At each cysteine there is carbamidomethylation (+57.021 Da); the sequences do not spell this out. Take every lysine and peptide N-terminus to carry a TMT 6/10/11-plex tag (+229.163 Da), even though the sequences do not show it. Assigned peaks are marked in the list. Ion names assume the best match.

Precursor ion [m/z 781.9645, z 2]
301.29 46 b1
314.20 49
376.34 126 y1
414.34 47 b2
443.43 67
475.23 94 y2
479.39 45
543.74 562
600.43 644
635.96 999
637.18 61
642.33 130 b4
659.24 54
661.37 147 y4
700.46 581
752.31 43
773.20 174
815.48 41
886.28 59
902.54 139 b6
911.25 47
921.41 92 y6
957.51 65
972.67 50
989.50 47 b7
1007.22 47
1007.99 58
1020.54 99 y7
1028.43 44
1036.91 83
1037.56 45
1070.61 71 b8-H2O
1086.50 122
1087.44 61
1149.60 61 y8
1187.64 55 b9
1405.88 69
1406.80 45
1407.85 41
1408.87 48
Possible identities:
1) ALEVMESVVK (0.99)
Mods: only the fixed ones
Formula: C64[13C]8H125N13[15N]2O20S
Monoisotopic mass: 1561.9155 Da
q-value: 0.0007
Protein match: Hepatocyte growth factor-regulated tyrosine kinase substrate (HGS, O14964)
Precursor neutral mass: 1561.914 Da

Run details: The sample originates from Homo sapiens. Experimental condition: material: cells (streptavidin-enriched proximity-labeled proteins); genotype: doxycycline-inducible AT1R-APEX overexpression; extract: biotin-streptavidin enrichment; method: TMT multiplexed labeling, Orbitrap. The protein sample was treated with trypsin for digestion. Fragmentation by CID. MS2 resolution: low (0.5 m/z tolerance).